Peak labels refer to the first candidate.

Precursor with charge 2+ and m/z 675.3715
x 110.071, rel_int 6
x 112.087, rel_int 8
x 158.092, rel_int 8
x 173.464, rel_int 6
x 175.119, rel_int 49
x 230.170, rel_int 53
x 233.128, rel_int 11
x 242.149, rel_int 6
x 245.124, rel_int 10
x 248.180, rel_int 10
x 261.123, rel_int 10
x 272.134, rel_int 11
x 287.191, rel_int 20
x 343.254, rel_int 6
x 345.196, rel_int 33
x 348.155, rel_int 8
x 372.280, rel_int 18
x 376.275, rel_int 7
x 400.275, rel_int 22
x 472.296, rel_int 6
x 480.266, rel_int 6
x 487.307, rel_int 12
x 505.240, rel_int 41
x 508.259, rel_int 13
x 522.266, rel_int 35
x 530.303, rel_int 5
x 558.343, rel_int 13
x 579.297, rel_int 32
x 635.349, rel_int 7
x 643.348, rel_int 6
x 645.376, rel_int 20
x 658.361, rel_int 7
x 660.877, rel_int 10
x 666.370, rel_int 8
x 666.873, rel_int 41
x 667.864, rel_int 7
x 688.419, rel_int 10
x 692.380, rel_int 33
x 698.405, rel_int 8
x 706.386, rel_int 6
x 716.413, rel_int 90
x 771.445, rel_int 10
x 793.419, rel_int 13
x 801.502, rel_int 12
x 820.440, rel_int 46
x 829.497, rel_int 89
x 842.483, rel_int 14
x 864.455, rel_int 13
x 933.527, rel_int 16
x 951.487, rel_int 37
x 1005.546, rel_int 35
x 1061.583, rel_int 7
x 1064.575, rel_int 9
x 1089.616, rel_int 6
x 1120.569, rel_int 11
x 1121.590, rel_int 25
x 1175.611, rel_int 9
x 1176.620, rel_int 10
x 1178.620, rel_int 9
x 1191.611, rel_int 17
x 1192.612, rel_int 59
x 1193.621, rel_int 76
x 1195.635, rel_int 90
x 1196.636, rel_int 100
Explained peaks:
mz,ion
175.12,y1 +R
530.30,y4 +LQN
658.36,y5 +Q
771.45,y6 +L
842.48,y7 +A
1005.55,y8 +Y
345.20,b1 +(+229.16)-D
508.26,b2 +Y
579.30,b3 +A
692.38,b4 +L
820.44,b5 +Q
933.53,b6 +L
1061.58,b7 +Q
158.09,y1-NH3
272.13,y2-NH3
480.27,a2
666.37,parent-H2O(2+)
112.09,immonium R-NH3
230.17,tag ion
Top candidate: (+229.16)-DYALQLQNR
Conf.: very strong
Modifications: a TMT 6/10/11-plex tag on the N-terminus; Molecular formula: C56[13C]4H97N16[15N]O18; Monoisotopic mass: 1348.7302 Da; Mass error: -1.3 ppm; Intensity explained: 27%; Bond coverage: 8 of 8; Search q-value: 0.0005; Observed mass: 1348.728 Da; Stretches of unproven order: none

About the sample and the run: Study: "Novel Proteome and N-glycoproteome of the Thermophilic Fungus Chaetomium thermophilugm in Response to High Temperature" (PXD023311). Species sampled: Thermochaetoides thermophila. Recorded for this sample: strain: CGMCC 3.17990; material: mycelium; medium: CCM medium; time: 3 days growth; temperature: 30, 50 and 55 °C mixed in one TMT set; fraction: 5. Protein digestion was performed with trypsin. MS instrument: Q Exactive Plus | fragmentation: HCD.